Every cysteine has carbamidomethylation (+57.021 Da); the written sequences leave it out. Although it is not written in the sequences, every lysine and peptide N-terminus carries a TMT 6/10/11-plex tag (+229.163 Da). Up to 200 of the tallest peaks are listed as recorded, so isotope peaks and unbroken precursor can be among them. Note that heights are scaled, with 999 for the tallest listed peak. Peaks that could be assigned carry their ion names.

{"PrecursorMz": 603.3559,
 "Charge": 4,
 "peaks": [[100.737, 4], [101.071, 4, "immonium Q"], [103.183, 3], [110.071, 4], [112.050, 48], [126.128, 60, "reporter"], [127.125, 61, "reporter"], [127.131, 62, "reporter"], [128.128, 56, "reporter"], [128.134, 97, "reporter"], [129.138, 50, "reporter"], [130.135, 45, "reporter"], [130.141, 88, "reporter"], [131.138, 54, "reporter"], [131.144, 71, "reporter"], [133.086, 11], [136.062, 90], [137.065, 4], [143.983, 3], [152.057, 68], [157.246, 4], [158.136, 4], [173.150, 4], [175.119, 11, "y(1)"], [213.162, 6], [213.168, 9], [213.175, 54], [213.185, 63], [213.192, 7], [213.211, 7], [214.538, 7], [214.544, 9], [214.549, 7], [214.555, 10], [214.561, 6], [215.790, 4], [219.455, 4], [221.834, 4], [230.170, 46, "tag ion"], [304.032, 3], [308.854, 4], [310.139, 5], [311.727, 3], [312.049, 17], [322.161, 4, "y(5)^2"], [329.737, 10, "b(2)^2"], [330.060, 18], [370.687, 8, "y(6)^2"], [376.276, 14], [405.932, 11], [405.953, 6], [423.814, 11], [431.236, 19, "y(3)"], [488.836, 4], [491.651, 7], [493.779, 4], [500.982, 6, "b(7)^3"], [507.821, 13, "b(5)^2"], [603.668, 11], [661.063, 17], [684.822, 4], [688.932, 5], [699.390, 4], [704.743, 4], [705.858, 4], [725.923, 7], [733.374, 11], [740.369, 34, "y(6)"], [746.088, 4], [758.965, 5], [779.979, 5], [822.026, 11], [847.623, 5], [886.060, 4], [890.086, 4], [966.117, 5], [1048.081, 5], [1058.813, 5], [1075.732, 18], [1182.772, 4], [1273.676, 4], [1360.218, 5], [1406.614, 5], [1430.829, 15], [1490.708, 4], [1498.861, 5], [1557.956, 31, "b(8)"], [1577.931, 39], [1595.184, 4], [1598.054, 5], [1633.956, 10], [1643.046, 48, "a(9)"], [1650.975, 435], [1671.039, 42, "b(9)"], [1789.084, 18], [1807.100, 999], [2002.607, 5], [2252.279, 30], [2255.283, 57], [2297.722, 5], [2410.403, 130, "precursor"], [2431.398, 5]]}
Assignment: AKIQDKEGIPPDQQR
Conf.: 90%
Alternatives: none
PTMs: only the fixed ones
Formula: C97[13C]12H183N26[15N]3O31
Calculated mass: 2409.3948 Da
Bonds covered: 8 of 14
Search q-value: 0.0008
Stretches of unproven order: A1-K2, I3-D5, K6-E7, P11-D12

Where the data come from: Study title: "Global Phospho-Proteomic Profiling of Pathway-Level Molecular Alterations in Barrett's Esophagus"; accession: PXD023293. Species: Homo sapiens. Conditions of this sample: material: esophageal biopsy; multiplexed: Barrett's esophagus, paired adjacent normal and non-Barrett's control biopsies. The protease used was trypsin. The peptides were measured on Q Exactive HF-X. Peaks come from MaxQuant's processed lists, in which most multiply charged fragments are given as 1+.